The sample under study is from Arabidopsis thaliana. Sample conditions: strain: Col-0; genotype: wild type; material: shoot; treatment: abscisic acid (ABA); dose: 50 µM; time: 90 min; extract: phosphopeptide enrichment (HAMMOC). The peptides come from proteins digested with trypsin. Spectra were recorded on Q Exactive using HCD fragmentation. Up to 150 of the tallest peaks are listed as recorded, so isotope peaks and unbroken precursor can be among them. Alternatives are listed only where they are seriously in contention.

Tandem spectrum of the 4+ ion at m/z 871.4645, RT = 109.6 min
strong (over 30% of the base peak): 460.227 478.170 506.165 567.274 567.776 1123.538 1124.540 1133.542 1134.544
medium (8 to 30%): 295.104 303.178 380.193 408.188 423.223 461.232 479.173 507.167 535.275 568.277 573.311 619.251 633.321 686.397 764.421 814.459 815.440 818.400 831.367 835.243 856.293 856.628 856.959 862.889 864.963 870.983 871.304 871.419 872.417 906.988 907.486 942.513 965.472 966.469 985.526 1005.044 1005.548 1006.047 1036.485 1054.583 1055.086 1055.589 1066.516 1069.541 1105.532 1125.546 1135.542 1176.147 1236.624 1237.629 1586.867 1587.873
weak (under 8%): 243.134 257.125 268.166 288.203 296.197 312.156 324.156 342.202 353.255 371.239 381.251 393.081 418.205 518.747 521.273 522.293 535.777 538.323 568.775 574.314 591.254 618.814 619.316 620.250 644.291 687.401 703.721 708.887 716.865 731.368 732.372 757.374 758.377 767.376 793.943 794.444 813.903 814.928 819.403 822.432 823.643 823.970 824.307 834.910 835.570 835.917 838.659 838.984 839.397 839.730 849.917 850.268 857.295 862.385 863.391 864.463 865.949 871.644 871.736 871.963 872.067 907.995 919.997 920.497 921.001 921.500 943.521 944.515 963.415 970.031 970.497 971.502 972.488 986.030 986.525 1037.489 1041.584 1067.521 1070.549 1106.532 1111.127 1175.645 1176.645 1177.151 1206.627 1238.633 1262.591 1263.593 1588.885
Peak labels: 567.274 is y9^2, 567.776 is y9^2+i, 1133.542 is y9, 1134.544 is y9+i, 568.277 is y9^2+2i, 1005.548 is b19^2+i, 1054.583 is b20^2, 1055.086 is b20^2+i, 303.178 is y2, 1005.044 is b19^2, 1135.542 is y9+2i, 1036.485 is y8, 906.988 is b17^2, 1176.147 is b22^2+i, 1006.047 is b19^2+2i, 1069.541 is y9-64, 1587.873 is b15+i, 907.486 is b17^2+i, 1586.867 is b15, 1055.589 is b20^2+2i, 535.275 is y9-64^2, 423.223 is int. PVPE, 1037.489 is y8+i, 794.444 is b15^2+i, 1175.645 is b22^2, 522.293 is int. PEPVV, 1176.645 is b22^2+2i, 268.166 is b3, 518.747 is y8^2, 535.777 is y9-64^2+i, 793.943 is b15^2, 1070.549 is y9-64+i, 1262.591 is y10, 324.156 is int. PEP, 1588.885 is b15+2i, 568.775 is y9^2+3i, 381.251 is b4, 972.488 is y8-64, 538.323 is int. PVVLE, 296.197 is int. PVV, 1263.593 is y10+i, 418.205 is y3, 1177.151 is b22^2+3i, 342.202 is int. VLE, 353.255 is a4, 907.995 is b17^2+2i, 1111.127 is b21^2
Plausible peptides:
* VAPIPPS(ph)PVKVPQPVPEPVVLEPPQM(ox)FVDQR (0.90)
Modified residues: phosphorylation on S7 and oxidation on M26 | Chemical formula: C158H253N38O46PS | Monoisotopic mass: 3481.8085 Da | Precursor mass error: +5.9 ppm | Matched intensity: 36% | Observed mass: 3481.829 Da